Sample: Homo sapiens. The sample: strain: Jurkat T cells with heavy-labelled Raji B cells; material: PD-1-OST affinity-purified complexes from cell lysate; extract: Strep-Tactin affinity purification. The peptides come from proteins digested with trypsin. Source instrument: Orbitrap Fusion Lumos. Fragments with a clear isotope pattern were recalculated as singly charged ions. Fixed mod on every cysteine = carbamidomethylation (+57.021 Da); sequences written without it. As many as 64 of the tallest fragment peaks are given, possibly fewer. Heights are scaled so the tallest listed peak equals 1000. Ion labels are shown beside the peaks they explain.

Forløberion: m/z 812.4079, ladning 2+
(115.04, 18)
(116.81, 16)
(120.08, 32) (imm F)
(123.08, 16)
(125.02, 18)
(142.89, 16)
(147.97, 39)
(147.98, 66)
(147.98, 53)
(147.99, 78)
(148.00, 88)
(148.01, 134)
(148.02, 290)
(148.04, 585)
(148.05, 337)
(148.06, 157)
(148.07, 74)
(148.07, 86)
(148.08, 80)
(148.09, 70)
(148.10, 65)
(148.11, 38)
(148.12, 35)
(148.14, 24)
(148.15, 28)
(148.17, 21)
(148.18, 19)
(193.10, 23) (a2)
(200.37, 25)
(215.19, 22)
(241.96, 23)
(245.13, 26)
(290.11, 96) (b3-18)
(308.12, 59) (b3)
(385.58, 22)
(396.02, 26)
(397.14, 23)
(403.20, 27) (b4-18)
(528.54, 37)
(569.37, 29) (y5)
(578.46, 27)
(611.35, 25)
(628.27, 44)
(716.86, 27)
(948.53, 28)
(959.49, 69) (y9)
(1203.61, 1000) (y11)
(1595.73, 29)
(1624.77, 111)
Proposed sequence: GYSIPFMGSDVSVVR[Label:13C(6)15N(4)]
Est. probability: 0.60
Observed mass: 1622.801 Da